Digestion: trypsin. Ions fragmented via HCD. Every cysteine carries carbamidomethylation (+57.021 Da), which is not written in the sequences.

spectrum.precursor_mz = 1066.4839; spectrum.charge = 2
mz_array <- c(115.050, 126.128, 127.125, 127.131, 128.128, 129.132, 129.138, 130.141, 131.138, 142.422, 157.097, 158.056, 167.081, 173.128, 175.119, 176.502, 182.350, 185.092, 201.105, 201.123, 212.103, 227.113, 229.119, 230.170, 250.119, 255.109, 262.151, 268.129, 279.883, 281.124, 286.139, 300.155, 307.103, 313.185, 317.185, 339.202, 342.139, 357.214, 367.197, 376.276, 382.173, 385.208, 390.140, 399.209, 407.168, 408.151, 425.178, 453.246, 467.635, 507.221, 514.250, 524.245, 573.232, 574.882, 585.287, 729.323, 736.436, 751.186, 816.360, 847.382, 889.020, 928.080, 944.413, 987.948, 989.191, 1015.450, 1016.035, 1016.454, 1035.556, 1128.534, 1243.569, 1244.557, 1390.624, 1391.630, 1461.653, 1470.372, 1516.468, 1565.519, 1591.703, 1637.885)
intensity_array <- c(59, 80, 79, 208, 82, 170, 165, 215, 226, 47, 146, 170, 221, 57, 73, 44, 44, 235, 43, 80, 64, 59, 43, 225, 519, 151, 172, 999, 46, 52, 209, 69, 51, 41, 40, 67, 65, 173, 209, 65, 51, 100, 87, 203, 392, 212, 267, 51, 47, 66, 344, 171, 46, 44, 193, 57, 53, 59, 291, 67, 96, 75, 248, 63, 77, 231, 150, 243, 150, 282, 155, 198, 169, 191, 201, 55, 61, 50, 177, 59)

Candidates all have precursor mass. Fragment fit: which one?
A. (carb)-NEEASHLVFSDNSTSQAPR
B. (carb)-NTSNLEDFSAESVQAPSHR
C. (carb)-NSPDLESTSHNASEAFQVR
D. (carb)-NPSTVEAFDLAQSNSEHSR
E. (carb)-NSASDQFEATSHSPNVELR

Candidate D.

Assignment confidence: 0.99
Peak identities: 175.119 -> y1, 262.151 -> y2, 399.209 -> y3, 729.323 -> y6, 816.360 -> y7, 944.413 -> y8, 1015.450 -> y9, 1128.534 -> y10, 1243.569 -> y11, 1390.624 -> y12, 1461.653 -> y13, 987.948 -> y18^2, 158.056 -> b1, 255.109 -> b2, 342.139 -> b3, 425.178 -> b4-18, 524.245 -> b5-18, 227.113 -> a2, 268.129 -> int(PST-18), 286.139 -> int(PST), 300.155 -> int(VEA), 313.185 -> int(LAQ), 385.208 -> int(PSTV), 514.250 -> int(PSTVE), 585.287 -> int(PSTVEA), 1016.454 -> y9 iso1, 1391.630 -> y12 iso1